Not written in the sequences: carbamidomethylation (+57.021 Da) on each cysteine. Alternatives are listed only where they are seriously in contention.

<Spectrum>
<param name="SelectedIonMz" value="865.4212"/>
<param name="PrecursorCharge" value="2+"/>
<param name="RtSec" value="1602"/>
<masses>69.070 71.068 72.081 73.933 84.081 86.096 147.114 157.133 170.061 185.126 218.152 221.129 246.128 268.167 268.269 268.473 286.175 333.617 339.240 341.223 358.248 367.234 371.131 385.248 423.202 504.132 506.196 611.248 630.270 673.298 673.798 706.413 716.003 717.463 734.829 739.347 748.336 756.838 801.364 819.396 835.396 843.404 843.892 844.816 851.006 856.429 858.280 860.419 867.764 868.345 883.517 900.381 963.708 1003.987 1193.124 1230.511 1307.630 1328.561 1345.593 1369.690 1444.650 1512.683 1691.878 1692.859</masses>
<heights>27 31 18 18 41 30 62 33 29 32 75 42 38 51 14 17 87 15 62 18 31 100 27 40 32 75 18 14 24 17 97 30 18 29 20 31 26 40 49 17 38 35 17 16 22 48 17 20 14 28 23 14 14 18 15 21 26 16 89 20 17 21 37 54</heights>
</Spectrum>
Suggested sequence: ALTVPELTQQMFDAK, carrying a potassium ion in place of a proton (+37.956 Da) at an undetermined site
ID confidence: uncertain, 40%
Neutral mass: 1728.828 Da
Ions assigned: 72.081: Imm-V | 84.081: Imm-K-NH3 | 86.096: Imm-L/I | 147.114: y1 | 157.133: a2 | 185.126: b2 | 218.152: y2 | 268.167: b3-H2O | 286.175: b3 | 367.234: b4-H2O | 371.131: y3 | 385.248: b4 | 673.298: y11++ | 706.413: b7-H2O | 1230.511: y10-H2O | 1328.561: y11-NH3 | 1345.593: y11 | 1444.650: y12 | 1512.683: b13

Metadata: Proteins were proteolysed with trypsin. Fragmentation used: CID.